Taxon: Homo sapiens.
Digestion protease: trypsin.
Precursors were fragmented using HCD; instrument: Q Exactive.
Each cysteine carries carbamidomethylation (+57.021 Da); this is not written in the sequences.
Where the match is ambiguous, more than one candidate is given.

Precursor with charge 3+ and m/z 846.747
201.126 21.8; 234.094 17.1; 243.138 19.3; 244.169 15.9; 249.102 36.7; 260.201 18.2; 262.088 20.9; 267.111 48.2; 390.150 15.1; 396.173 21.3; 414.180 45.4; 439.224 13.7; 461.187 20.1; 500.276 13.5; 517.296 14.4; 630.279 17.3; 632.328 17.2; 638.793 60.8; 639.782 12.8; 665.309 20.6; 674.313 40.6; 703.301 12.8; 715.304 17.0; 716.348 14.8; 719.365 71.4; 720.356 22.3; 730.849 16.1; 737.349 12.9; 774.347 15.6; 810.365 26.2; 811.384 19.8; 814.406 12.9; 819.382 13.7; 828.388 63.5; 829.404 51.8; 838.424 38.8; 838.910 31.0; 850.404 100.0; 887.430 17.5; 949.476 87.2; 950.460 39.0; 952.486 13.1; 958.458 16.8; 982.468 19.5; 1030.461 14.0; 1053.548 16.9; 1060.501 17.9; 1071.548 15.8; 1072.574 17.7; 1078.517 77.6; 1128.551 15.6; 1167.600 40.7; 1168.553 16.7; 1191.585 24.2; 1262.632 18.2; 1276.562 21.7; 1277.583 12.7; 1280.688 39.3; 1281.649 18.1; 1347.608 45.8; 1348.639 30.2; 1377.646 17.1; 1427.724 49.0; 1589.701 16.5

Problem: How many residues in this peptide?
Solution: It has 22 residues.

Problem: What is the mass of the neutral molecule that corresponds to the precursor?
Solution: First m/z − 1.00728, then × 3: 2537.219 Da.

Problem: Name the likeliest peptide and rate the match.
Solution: CTQALYHSSIDALEVMSDQELK
Certainty: 99%

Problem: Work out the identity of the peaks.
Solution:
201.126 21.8 [internal SI]; 234.094 17.1 [a2]; 243.138 19.3 [internal LE]; 244.169 15.9 [?]; 249.102 36.7 [?]; 260.201 18.2 [y2]; 262.088 20.9 [b2]; 267.111 48.2 [?]; 390.150 15.1 [b3]; 396.173 21.3 [?]; 414.180 45.4 [?]; 439.224 13.7 [?]; 461.187 20.1 [b4]; 500.276 13.5 [y4-17]; 517.296 14.4 [y4]; 630.279 17.3 [b11-17^2]; 632.328 17.2 [y5]; 638.793 60.8 [b11^2]; 639.782 12.8 [?]; 665.309 20.6 [b12-18^2]; 674.313 40.6 [b12^2]; 703.301 12.8 [?]; 715.304 17.0 [?]; 716.348 14.8 [?]; 719.365 71.4 [y6]; 720.356 22.3 [?]; 730.849 16.1 [b13^2]; 737.349 12.9 [y13-17^2]; 774.347 15.6 [?]; 810.365 26.2 [?]; 811.384 19.8 [?]; 814.406 12.9 [?]; 819.382 13.7 [?]; 828.388 63.5 [?]; 829.404 51.8 [?]; 838.424 38.8 [?]; 838.910 31.0 [?]; 850.404 100.0 [y7]; 887.430 17.5 [?]; 949.476 87.2 [y8]; 950.460 39.0 [?]; 952.486 13.1 [?]; 958.458 16.8 [?]; 982.468 19.5 [?]; 1030.461 14.0 [b9-18]; 1053.548 16.9 [?]; 1060.501 17.9 [y9-18]; 1071.548 15.8 [?]; 1072.574 17.7 [?]; 1078.517 77.6 [y9]; 1128.551 15.6 [?]; 1167.600 40.7 [?]; 1168.553 16.7 [?]; 1191.585 24.2 [y10]; 1262.632 18.2 [y11]; 1276.562 21.7 [b11]; 1277.583 12.7 [?]; 1280.688 39.3 [?]; 1281.649 18.1 [?]; 1347.608 45.8 [b12]; 1348.639 30.2 [?]; 1377.646 17.1 [y12]; 1427.724 49.0 [?]; 1589.701 16.5 [b14]

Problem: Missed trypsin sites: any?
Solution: No missed cleavages.

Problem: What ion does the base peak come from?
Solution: m/z 850.404 is identified as y7, representing the last 7 residues (MSDQELK), charge 1+.

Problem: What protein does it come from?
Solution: Tyrosine--tRNA ligase, mitochondrial (YARS2, Q9Y2Z4), residues 369 to 390.